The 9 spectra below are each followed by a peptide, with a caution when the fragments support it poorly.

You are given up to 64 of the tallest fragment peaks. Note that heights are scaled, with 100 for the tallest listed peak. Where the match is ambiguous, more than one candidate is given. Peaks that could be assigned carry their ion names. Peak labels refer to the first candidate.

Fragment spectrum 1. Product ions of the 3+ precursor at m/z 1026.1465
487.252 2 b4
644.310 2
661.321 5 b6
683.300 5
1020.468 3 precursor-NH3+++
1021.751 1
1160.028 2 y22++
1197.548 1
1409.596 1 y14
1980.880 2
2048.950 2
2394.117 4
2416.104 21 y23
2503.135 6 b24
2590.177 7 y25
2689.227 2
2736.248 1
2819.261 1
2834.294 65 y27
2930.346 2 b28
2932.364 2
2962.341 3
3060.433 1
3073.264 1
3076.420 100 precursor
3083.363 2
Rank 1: IEPFSSPPELPDVMKPQDSGGSANEQAVQ plus a sodium ion in place of a proton (+21.982 Da), site not determined [0.40]

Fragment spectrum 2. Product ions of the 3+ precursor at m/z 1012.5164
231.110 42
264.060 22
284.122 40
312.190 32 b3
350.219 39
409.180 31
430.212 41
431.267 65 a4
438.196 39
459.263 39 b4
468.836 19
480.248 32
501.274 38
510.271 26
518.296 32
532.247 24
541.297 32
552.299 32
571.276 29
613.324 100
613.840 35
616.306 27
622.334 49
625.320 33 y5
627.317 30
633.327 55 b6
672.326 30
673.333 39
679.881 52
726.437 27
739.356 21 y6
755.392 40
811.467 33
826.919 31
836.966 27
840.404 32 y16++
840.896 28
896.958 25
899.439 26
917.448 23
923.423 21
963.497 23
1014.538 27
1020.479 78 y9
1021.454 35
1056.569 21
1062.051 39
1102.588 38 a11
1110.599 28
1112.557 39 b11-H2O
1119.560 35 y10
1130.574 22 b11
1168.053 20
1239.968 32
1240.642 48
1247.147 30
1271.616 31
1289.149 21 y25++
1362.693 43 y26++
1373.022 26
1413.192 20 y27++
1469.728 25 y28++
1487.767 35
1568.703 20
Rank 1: PITFSSPADITILLDSSASVGSHNFETTK [0.90]
Calculated monoisotopic mass: 3034.5135 Da
Intensity explained: 28%
Taxon: Mus musculus

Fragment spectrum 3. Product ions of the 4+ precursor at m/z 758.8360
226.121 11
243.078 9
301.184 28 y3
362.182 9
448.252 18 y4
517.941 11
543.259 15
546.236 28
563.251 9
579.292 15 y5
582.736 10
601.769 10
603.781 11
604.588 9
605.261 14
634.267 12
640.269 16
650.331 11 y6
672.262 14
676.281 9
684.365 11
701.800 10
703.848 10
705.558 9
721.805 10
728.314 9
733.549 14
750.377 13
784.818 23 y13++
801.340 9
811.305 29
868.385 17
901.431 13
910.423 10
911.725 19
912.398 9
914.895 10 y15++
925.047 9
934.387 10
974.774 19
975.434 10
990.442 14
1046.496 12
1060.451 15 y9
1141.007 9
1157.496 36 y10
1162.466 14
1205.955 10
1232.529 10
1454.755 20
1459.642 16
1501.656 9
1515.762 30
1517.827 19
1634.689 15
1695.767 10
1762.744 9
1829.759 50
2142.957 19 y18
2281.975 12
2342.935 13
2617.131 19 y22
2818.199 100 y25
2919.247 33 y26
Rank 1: LTSGGHAEHEGKPYC[+57.0215]NHPC[+57.0215]YSAMFGPK [0.90]
Calculated monoisotopic mass: 3031.3164 Da
Intensity explained: 31%
Taxon: Mus musculus

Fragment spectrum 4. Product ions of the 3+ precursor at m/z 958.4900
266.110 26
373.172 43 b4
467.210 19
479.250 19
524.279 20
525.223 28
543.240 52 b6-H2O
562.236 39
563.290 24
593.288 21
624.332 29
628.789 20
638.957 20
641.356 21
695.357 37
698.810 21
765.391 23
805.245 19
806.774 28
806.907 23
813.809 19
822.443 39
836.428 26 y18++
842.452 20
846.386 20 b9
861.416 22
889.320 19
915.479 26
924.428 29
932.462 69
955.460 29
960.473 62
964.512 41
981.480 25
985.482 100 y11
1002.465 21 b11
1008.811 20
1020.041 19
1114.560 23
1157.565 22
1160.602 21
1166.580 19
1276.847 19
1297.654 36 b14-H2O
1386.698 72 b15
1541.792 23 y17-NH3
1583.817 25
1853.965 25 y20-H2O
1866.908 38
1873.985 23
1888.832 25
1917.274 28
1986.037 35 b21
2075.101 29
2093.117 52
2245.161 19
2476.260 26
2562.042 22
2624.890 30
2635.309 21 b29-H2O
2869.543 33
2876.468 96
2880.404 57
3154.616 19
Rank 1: AETATSPTSGVISLAATTTKPPGSGQVAAAM [0.60]

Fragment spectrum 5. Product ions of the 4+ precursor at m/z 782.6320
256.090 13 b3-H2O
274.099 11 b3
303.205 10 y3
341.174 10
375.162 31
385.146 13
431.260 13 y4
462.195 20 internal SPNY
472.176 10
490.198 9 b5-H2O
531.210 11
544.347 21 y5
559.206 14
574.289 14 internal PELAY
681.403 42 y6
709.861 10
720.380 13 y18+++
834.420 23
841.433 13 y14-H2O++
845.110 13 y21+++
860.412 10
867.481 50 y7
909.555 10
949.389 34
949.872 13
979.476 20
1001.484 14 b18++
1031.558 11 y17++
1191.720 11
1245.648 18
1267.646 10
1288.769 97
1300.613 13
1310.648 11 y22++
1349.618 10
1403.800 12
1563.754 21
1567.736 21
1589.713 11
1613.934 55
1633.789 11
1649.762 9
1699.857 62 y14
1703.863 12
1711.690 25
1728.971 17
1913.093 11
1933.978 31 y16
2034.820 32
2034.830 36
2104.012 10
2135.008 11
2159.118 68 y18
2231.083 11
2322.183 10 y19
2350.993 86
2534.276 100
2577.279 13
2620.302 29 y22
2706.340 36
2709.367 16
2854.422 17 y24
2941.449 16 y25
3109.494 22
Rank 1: EGSFSSPNYPKPHPELAYC[+57.0215]VWHIQVGK [0.99]
Calculated monoisotopic mass: 3126.5022 Da
Intensity explained: 35%
Taxon: Mus musculus

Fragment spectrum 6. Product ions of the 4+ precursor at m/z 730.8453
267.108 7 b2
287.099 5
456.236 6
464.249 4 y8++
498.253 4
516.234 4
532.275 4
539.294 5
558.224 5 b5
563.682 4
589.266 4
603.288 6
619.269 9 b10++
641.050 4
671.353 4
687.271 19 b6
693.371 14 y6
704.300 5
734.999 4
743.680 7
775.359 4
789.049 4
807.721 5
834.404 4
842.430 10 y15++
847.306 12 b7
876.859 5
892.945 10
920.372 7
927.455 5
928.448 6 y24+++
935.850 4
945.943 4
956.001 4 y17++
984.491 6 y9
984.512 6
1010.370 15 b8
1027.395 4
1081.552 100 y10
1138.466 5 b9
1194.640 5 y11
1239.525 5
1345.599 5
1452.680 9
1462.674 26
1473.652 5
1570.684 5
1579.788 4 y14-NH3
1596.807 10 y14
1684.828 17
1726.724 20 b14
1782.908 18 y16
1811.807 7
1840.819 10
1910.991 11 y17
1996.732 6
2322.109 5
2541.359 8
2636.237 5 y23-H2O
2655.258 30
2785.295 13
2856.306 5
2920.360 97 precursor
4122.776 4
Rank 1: HEAYGEC[+57.0215]YKVSC[+57.0215]LEIPGPHGP[+15.9949]KGYR [0.35]

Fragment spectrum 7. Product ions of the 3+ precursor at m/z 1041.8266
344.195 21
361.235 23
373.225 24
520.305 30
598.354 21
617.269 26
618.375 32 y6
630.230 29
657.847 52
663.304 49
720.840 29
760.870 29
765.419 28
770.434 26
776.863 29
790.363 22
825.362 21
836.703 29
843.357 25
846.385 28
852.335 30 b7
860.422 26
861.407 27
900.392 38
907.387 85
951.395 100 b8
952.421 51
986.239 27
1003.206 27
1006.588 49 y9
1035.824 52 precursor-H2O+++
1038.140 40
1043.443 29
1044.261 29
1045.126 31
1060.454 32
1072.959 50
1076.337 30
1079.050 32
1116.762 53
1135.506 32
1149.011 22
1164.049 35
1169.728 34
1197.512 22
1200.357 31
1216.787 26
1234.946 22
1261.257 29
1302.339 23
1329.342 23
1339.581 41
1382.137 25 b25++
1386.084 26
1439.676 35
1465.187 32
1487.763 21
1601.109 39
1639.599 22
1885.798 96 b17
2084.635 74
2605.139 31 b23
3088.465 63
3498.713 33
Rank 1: AC[+57.0215]SRN[+0.9840]DFVPVFESSSNSMTFQIVTGLTK [0.80]

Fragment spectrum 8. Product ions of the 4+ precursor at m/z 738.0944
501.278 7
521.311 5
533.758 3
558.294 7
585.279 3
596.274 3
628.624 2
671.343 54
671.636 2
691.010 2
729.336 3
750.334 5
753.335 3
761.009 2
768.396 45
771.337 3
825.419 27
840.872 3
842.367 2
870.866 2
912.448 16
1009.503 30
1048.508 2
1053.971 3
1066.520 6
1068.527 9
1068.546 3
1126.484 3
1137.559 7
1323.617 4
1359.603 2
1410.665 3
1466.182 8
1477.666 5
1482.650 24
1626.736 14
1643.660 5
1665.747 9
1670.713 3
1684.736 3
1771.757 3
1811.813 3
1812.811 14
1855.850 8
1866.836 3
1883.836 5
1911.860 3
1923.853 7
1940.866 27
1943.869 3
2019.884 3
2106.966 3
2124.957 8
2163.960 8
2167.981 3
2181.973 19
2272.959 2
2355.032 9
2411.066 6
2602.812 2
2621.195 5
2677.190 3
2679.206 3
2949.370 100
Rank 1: no confident match

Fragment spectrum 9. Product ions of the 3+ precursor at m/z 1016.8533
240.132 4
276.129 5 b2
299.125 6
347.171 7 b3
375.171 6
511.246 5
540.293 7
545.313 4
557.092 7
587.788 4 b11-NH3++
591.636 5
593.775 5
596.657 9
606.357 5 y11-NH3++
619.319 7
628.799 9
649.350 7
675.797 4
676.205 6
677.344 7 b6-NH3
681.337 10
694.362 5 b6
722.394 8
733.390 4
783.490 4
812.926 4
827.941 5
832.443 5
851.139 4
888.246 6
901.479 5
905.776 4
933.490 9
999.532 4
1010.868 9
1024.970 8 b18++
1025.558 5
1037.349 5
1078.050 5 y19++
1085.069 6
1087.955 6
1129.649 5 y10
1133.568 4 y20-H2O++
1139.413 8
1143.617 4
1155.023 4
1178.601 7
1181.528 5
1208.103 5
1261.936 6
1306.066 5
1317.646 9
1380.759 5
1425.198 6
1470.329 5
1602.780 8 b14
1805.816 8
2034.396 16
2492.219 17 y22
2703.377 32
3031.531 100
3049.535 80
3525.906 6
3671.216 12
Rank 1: QFAPIHAEAPEFIEMSVEQEILVTGIK + a sodium ion in place of a proton (+21.982 Da) (site open) [0.40]

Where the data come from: The sample under study is from Mus musculus. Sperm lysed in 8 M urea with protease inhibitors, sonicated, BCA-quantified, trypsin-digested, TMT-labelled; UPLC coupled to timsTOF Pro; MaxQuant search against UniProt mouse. The digestion used trypsin. The mass spectrometer was timsTOF Pro. Fragments with a clear isotope pattern were recalculated as singly charged ions.